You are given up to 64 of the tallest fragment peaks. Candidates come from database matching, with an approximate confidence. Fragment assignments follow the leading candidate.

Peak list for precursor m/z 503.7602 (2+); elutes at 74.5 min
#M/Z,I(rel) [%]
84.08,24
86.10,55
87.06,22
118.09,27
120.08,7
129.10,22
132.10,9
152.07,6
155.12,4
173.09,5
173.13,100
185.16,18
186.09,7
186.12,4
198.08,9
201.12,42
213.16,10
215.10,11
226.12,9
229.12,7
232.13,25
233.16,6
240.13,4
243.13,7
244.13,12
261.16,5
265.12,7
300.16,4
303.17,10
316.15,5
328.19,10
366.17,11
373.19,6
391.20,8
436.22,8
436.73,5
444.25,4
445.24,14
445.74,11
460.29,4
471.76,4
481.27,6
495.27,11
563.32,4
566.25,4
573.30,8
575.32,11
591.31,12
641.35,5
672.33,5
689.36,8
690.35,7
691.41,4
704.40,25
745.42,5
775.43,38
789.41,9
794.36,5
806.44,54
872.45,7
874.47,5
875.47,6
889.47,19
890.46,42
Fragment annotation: {"118.09": "y1+ +V", "265.12": "y2+ +M(ox)", "366.17": "y3+ +T", "566.25": "y5+ +AE", "794.36": "y7+ +DL", "213.16": "b2+ +VL", "328.19": "b3+ +D", "641.35": "b6+ +LAE", "185.16": "a2+", "471.76": "precursor-CH4SO++", "86.10": "Imm-L/I"}
Match: VLDLAETM(ox)V
Confidence: very high, 99%
PTMs: oxidation on M8; Chemical formula: C43H75N9O16S; Calculated monoisotopic mass: 1005.5052 Da; Precursor mass error: +0.6 ppm; Matched intensity: 18%; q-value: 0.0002; Taxon: Homo sapiens; Measured neutral mass: 1005.506 Da
Likely co-fragmented peptide: SLDKFLANV, charge 2, m/z 503.78; its peaks: b2+ 201.12, y2+ 232.13, y3+ 303.17, b3+ 316.15, b4+ 444.25, y5+ 563.32, b5+ 591.31, y6+ 691.41, b6+ 704.40, b7+ 775.43, y7+ 806.44, b8+ 889.47

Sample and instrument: The biological material was derived from Homo sapiens. Sample conditions: run type: fraction series; strain: SK-N-MC expressing HLA-A*02:01; material: cells; health: Ewing sarcoma; treatment: interferon gamma; dose: 100 IU/mL; time: 24 h; extract: HLA class I peptides (bb7.2 immunoprecipitation); fraction: 6. Protease: none. Spectra from Orbitrap Fusion, fragmentation method HCD.